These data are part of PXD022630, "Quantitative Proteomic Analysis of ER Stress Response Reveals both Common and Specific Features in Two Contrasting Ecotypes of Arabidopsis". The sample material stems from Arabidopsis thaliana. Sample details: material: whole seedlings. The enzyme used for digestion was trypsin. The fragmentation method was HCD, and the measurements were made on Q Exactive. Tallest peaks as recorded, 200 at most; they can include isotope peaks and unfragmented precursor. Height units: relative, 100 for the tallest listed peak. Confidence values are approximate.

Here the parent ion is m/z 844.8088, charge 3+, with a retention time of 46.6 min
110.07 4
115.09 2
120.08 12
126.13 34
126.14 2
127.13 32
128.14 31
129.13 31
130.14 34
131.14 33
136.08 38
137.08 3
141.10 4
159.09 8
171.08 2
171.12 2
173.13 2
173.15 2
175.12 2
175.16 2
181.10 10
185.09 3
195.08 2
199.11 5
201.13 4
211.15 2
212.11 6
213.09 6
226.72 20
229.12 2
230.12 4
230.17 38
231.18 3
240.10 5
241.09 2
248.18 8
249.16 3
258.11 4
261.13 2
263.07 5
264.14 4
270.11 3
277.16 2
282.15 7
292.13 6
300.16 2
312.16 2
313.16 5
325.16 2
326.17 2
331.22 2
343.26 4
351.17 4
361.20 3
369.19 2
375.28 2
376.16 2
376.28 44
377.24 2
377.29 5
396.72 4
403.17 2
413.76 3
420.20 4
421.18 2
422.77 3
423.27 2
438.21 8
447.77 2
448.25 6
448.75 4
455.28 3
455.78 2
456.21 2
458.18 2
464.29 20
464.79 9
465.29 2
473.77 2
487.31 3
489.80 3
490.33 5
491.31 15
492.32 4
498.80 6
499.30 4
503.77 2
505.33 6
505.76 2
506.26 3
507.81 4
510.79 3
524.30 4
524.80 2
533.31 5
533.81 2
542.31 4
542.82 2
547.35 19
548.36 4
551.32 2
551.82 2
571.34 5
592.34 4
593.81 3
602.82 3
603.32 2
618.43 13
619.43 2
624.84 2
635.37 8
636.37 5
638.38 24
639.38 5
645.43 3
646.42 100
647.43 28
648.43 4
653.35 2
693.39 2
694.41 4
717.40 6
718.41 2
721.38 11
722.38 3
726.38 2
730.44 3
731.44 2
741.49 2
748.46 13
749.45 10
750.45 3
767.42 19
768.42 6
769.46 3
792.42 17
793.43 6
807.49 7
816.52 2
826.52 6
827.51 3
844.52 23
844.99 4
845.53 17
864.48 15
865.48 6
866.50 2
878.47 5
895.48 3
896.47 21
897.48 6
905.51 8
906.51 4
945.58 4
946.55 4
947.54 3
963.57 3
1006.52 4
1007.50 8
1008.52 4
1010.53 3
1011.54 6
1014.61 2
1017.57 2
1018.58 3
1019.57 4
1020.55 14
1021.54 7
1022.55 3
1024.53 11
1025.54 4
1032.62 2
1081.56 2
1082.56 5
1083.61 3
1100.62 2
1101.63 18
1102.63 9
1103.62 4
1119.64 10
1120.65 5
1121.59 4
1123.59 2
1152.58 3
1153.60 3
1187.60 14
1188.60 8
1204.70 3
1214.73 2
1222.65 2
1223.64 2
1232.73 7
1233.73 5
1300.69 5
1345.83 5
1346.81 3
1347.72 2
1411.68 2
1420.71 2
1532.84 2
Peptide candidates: {"[TMT6plex]-FLGVPTTSSLLYQEEFDK[TMT6plex]": "secure"}
Elemental formula: C112[13C]8H184N22[15N]2O35 | Monoisotopic mass: 2531.3565 Da | Matched intensity: 59% | Bond coverage: 15 of 17 | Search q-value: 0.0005 | Neutral mass: 2531.405 Da
Fragment assignments: b4 at 646.42; y1 at 376.28; cleaved tag at 230.17; Imm-Y at 136.08; reporter at 126.13; reporter at 130.14; reporter at 131.14; reporter at 127.13; reporter at 129.13; reporter at 128.14; b4 M+1 at 647.43; y3 at 638.38; y5 at 896.47; y4 at 767.42; b3 at 547.35; b9-H2O at 1101.63; y2 at 491.31; y7 at 1187.60; a4 at 618.43; Imm-F at 120.08; y6 at 1024.53; internal-PT-H2O at 181.10; b9 at 1119.64; b9-H2O M+1 at 1102.63; y6-NH3 at 1007.50; y7 M+1 at 1188.60; b10 at 1232.73; internal-PTT-H2O at 282.15; internal-YQ at 292.13; y5 M+1 at 897.48; y4 M+1 at 768.42; b6-H2O at 826.52; y3 M+1 at 639.38; b11 at 1345.83; internal-PT at 199.11; y1 M+1 at 377.29; y8 at 1300.69; b9 M+1 at 1120.65; b10 M+1 at 1233.73; b2 at 490.33; internal-QE-H2O at 240.10; internal-SL at 201.13; y6 M+1 at 1025.54; internal-QE at 258.11; internal-YQ-CO at 264.14; b3 M+1 at 548.36; internal-QE-CO at 230.12; y6-H2O at 1006.52; b4 M+2 at 648.43; b9-H2O M+2 at 1103.62; b7 at 945.58; y2 M+1 at 492.32; Imm-Y M+1 at 137.08; internal-LY-CO at 249.16; y13(2+) at 895.48; cleaved tag M+1 at 231.18; b6-H2O M+1 at 827.51; internal-SL-CO at 173.13; a4 M+1 at 619.43; b10-H2O at 1214.73; b8 at 1032.62; internal-LG at 171.12; b8-H2O at 1014.61; internal-PTT at 300.16; internal-LY at 277.16; y6-H2O(2+) at 503.77; internal-YQE-H2O at 403.17; internal-YQE at 421.18